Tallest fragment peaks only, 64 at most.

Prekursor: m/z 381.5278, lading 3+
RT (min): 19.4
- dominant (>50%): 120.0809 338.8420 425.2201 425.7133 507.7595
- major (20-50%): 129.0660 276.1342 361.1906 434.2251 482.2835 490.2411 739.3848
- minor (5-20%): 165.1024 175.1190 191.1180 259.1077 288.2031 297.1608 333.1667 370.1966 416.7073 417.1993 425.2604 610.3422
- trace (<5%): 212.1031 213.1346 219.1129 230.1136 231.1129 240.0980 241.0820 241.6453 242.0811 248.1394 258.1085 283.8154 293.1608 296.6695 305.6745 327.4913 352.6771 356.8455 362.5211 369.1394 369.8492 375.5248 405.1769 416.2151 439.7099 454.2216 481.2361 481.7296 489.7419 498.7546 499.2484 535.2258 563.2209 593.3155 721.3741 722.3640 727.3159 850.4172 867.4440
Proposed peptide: GAFQEQGHLR
Match probability: 99%
Mods: none
Precursor error: -1.1 ppm
Intensity explained: 84%
Precursor neutral mass: 1141.562 Da
Stretches of unproven order: none
Assigned peaks:
y7-17^2 425.7133
Imm-F 120.0809
y8^2 507.7595
y7-18^2 425.2201
y8^3 338.8420
y6-18^2 361.1906
y6 739.3848
y7^2 434.2251
b3 276.1342
y4 482.2835
b2 129.0660
y5 610.3422
y6^2 370.1966
y2 288.2031
y1 175.1190
int. AF-28 191.1180
y3 425.2604
y5-17^2 297.1608
int. FQE 405.1769
int. QE 258.1085
y8-17^2 499.2484
y5^2 305.6745
p-18^3 375.5248
int. QE-18 240.0980
y7-17 850.4172
y9^3 362.5211
y4^2 241.6453
y3^2 213.1346
y8-18^2 498.7546
y5-17 593.3155
int. AF 219.1129
y7 867.4440
int. QE-28 230.1136
y6-18 721.3741
a3 248.1394
y6-17 722.3640

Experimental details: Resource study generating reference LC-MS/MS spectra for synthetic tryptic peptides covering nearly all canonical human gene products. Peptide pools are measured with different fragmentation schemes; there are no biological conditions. Sample conditions: run type: standard. Fragmented by HCD. The peptides are synthetic standards.